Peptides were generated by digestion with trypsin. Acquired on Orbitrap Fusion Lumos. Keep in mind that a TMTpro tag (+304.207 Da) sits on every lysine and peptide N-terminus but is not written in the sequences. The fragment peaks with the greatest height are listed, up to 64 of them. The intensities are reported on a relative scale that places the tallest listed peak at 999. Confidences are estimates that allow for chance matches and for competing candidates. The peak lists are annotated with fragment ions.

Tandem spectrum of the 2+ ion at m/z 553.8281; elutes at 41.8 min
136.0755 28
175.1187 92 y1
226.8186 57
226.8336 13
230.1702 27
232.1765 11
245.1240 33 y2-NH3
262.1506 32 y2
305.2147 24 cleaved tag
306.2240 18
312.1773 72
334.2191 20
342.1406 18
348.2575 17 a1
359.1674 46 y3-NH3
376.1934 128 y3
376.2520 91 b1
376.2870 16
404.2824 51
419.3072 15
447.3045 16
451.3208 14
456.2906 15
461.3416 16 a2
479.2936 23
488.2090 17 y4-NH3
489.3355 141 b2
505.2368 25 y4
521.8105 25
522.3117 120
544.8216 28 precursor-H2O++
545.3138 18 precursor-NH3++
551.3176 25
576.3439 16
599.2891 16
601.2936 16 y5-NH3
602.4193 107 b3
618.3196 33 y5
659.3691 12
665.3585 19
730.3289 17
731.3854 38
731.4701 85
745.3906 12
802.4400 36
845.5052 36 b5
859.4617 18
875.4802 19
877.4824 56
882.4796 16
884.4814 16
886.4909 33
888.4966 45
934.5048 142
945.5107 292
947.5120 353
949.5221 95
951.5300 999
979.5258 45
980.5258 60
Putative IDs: {"AIIENSR": "99%"}
Mods: only the fixed ones; Molecular formula: C41[13C]7H84N12[15N]2O15; Calculated monoisotopic mass: 1105.6416 Da; Mass error: +0.0 ppm; Measured neutral mass: 1105.642 Da